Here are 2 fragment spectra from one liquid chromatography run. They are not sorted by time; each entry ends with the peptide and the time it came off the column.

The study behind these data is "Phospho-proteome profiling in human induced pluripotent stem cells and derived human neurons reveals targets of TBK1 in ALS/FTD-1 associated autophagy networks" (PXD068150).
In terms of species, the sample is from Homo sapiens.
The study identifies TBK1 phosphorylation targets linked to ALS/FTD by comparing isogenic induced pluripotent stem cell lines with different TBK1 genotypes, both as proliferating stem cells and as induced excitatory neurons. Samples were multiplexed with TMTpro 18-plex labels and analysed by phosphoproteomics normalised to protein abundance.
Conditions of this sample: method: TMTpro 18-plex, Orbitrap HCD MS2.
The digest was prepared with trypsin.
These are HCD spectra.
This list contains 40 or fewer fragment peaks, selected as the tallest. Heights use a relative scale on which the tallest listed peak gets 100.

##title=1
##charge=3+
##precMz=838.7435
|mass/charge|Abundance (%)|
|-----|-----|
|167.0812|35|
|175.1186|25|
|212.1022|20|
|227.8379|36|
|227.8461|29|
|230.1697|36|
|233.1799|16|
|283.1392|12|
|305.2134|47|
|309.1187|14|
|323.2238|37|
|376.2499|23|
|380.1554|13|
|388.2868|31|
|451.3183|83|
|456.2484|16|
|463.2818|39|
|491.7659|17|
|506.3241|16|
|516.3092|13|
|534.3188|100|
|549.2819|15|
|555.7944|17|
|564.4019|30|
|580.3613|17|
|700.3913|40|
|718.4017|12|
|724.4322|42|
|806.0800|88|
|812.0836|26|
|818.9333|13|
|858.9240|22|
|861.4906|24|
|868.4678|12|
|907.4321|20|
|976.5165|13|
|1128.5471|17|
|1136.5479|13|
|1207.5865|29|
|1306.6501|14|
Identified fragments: 451.32: y_1, 564.40: y_2, 724.43: y_3, 861.49: y_4, 976.52: y_5, 1136.55: y_6, 1207.59: y_7, 1306.65: y_8, 858.92: y_12++, 376.25: b_1, 463.28: b_2, 534.32: b_3, 516.31: b_3-H2O, 700.39: b_5-H3PO4, 506.32: a_3, 806.08: parent-H3PO4+++, 212.10: internal-PN, 283.14: internal-PNA, 305.21: cleaved tag
Candidate peptides:
- [TMTpro]-ASAPS[Phospho]PNAQVAC[Carbamidomethyl]DHC[Carbamidomethyl]LK[TMTpro] (confident, 99%)
RT (min): 119.9

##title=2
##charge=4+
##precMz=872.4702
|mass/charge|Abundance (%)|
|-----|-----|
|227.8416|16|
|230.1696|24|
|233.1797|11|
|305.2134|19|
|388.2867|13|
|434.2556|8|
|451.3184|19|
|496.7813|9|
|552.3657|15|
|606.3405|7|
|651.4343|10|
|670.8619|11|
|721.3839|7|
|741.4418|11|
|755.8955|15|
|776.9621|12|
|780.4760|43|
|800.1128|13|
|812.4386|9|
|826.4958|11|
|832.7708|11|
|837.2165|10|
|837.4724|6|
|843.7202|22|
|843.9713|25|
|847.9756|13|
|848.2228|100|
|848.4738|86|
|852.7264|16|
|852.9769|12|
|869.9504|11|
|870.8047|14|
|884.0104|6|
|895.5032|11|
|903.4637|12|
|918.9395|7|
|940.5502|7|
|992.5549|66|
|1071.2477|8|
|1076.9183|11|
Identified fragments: 451.32: y_1, 552.37: y_2, 651.43: y_3, 780.48: y_4, 434.26: b_1, 606.34: b_5++, 670.86: b_6++, 721.38: b_7++, 918.94: b_10++, 832.77: b_14+++, 755.90: b_8-H3PO4++, 812.44: b_9-H3PO4++, 869.95: b_10-H3PO4++, 847.98: parent-H3PO4++++, 305.21: cleaved tag
Candidate peptides:
- [TMTpro]-ESK[TMTpro]EEETS[Phospho]IDVAGK[TMTpro]PNEVTK[TMTpro] (probable, 90%)
- [TMTpro]-ESK[TMTpro]EEET[Phospho]SIDVAGK[TMTpro]PNEVTK[TMTpro] (unlikely, 5%)
RT (min): 132.4